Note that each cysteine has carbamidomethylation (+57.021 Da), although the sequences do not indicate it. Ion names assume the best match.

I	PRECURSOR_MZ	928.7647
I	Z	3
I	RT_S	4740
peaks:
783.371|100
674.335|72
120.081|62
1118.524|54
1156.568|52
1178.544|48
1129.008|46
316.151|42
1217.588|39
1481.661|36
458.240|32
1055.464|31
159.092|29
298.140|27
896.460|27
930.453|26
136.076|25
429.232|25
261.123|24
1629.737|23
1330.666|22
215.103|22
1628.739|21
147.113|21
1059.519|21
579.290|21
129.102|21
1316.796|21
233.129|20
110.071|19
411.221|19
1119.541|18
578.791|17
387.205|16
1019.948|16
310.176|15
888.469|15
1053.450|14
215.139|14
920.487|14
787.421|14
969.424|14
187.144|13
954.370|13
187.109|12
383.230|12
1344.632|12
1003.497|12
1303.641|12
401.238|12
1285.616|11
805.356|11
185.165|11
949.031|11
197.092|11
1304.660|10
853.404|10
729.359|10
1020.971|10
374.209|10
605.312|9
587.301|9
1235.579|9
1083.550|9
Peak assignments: 147.11 = y_1 +K; 310.18 = y_2 +Y; 783.37 = y_7; 896.46 = y_8 +L; 1059.52 = y_9 +Y; 1156.57 = y_10 +P; 578.79 = y_10(2+); 1303.64 = y_11 +F; 969.42 = y_16(2+); 1019.95 = y_17(2+) +T; 1055.46 = y_18(2+) +A; 1129.01 = y_19(2+) +F; 1178.54 = y_20(2+) +V; 1285.62 = y_22(2+) +TI; 215.10 = b_2 +VD; 316.15 = b_3 +T; 429.23 = b_4 +I; 1344.63 = b_12; 1481.66 = b_13 +D[Cation:Na]; 1628.74 = b_14 +F; 129.10 = y_1-18; 197.09 = b_2-18; 298.14 = b_3-18; 411.22 = b_4-18; 187.11 = a_2; 401.24 = a_4; 187.14 = int TI-28; 215.14 = int TI; 233.13 = int PY-28; 261.12 = int PY; 374.21 = int PYL; 120.08 = imm(F); 136.08 = imm(Y); 579.29 = y_10(2+) M+1; 1629.74 = b_14 M+1
Possible sequences:
#1 VDTIVFATGYNYDFPYLPSSAMYK and a sodium ion in place of a proton (+21.982 Da), position not fixed by the fragments (90%)

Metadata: Taxon: Scophthalmus maximus. Peptides were produced with trypsin as the protease. Instrument = Q Exactive HF; fragmentation = HCD.